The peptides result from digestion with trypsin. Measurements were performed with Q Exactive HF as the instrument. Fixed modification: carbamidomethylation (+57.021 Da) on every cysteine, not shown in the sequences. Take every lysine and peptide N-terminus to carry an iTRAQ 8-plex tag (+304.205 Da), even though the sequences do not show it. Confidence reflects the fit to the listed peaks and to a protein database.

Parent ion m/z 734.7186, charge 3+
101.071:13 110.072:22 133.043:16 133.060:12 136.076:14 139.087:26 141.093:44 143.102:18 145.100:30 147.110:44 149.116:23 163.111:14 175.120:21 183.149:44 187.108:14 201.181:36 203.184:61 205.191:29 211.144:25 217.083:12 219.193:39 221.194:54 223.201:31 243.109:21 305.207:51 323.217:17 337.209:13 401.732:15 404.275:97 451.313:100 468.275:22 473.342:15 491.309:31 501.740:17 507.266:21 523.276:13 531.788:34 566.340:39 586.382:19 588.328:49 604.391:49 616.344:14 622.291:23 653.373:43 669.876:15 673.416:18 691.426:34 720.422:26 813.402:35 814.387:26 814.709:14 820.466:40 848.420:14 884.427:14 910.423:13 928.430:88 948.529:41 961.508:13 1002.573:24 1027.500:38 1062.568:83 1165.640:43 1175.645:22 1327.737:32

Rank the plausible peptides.
#1 VSLSEQNLVDCSDK (confidence 0.99)

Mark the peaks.
imm(Q) (101.071); imm(C(cam)) (133.043); b1+ (404.275); y1+ (451.313); b2+ (491.309); y2+ (566.340); b3-H2O+ (586.382); b3+ (604.391); y3+ (653.373); b4-H2O+ (673.416); b4+ (691.426); y4+ (813.402); b5+ (820.466); y5-H2O+ (910.423); y5+ (928.430); b6+ (948.529); y6+ (1027.500); b7+ (1062.568); b8+ (1175.645)